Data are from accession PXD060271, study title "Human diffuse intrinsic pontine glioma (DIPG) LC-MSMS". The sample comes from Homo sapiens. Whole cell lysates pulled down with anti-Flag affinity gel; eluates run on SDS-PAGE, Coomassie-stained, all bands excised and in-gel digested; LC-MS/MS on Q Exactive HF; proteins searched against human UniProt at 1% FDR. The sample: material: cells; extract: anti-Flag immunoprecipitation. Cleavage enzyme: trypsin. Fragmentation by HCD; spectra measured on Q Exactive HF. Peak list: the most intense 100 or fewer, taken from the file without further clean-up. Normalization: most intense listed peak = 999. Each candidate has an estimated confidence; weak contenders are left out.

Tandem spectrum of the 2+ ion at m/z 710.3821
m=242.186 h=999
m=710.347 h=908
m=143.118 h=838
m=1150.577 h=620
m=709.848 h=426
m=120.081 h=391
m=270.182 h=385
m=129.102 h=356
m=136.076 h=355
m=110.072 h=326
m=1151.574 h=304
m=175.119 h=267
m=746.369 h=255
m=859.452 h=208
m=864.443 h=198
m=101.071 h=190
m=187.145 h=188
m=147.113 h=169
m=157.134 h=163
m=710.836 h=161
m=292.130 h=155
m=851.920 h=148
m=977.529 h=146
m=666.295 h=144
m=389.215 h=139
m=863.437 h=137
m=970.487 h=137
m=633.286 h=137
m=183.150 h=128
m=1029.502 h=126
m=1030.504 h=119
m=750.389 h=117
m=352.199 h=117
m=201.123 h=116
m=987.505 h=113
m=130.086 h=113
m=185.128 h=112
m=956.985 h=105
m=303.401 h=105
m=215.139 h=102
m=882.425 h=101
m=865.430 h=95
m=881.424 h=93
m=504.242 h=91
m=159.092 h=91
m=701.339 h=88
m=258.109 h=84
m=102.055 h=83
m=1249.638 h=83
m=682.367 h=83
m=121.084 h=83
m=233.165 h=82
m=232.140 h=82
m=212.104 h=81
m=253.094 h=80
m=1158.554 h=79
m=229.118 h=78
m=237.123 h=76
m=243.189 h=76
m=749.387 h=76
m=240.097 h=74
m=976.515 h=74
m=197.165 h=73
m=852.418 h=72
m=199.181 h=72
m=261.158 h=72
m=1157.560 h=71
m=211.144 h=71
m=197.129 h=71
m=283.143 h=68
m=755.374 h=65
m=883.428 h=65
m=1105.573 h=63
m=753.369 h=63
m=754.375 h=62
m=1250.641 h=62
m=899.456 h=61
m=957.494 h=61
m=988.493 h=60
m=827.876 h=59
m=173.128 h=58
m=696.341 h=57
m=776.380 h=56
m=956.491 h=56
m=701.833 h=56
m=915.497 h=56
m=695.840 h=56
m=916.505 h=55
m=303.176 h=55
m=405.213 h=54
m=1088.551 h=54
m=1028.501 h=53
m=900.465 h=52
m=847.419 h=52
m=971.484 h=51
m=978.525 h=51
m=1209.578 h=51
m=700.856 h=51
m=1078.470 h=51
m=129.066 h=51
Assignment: (cam)-LVYQIIEDAGNK - favoured
Neutral mass: 1418.750 Da
Fragment matches:
147.113 y1 +K
261.158 y2 +N
389.215 y4 +AG
504.242 y5 +D
633.286 y6 +E
746.369 y7 +I
859.452 y8 +I
987.505 y9 +Q
1150.577 y10 +Y
1249.638 y11 +V
270.182 b2 +(cam)-LV
129.102 y1-H2O
130.086 y1-NH3
970.487 y9-NH3
143.118 a1
242.186 a2
405.213 int. YQI
101.071 Q immonium
102.055 E immonium
136.076 Y immonium
243.189 a2 isotope
971.484 y9-NH3 isotope
1151.574 y10 isotope
1250.641 y11 isotope